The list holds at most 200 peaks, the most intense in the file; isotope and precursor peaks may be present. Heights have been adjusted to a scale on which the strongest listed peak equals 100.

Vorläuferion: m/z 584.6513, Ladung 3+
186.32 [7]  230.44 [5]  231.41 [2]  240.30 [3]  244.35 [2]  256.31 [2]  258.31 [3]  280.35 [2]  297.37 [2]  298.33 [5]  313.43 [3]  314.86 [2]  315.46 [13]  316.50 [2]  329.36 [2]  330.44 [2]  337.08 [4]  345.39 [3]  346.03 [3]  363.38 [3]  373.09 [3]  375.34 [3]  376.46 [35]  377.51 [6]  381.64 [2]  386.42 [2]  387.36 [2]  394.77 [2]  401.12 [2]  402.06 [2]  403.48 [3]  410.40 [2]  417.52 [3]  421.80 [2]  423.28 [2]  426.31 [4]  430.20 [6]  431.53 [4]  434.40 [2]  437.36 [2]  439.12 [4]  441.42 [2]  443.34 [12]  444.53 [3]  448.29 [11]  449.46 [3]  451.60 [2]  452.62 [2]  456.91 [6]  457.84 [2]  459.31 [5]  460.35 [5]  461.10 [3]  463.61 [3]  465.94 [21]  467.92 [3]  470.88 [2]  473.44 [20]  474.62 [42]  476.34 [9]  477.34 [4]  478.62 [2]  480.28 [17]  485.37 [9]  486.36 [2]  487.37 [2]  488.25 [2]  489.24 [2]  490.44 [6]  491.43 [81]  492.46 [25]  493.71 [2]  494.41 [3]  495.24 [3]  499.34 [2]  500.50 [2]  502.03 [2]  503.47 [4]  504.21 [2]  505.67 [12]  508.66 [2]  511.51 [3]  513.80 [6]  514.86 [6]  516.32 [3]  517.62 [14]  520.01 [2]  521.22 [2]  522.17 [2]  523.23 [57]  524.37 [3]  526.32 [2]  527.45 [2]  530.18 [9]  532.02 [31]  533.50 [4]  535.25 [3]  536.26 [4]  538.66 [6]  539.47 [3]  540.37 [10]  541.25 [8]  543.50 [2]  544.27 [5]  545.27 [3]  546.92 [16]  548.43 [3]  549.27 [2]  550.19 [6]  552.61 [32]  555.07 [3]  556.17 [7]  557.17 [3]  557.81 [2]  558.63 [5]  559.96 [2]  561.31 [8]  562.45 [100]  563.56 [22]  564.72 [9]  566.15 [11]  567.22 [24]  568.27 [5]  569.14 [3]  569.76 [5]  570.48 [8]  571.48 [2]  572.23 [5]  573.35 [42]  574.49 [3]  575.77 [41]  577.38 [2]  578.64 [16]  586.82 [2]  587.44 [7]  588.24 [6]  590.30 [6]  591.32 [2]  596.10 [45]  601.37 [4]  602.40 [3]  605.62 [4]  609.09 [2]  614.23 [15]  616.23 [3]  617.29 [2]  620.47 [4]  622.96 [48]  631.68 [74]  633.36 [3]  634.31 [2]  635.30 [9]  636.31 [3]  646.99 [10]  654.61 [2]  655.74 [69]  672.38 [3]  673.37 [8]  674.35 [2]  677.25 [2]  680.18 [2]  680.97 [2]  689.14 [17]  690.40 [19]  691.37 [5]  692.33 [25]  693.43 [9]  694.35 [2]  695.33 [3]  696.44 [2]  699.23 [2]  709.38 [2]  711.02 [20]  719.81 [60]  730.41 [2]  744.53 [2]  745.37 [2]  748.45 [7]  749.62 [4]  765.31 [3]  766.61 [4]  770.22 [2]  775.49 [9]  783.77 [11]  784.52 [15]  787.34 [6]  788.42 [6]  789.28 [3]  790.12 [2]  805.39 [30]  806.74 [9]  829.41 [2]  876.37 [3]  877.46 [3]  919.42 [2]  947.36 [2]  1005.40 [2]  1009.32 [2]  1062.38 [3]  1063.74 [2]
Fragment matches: y1 = 376.46, y1 13C = 377.51, b4 = 443.34, b4 13C = 444.53, y2-H2O = 473.44, b6²⁺ = 474.62, y8³⁺ = 480.28, y2 = 491.43, y2 13C = 492.46, b7²⁺ = 532.02, y10³⁺ = 546.92, y3 = 562.45, y3 13C = 563.56, b5 = 590.30, b5 13C = 591.32, b8²⁺ = 596.10, b9²⁺ = 631.68, y7²⁺ = 655.74, b10²⁺ = 689.14, y4 = 690.40, y4 13C = 691.37, y8²⁺ = 719.81, y5 = 805.39
Best candidate: NAEQFK[TMT6plex]DQADK[TMT6plex] - near certain, 99%
PTMs: a TMT 6/10/11-plex tag on K6 and a TMT 6/10/11-plex tag on K11; Elemental formula: C70[13C]8H124N18[15N]2O25; Intensity explained: 43%; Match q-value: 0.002; Organism: Mus musculus

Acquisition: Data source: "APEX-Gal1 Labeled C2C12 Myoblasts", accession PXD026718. Sample origin: Mus musculus. Enzyme used for proteolysis: trypsin. Setup: Orbitrap Fusion, CID. Fragment m/z values are accurate only to about 0.5.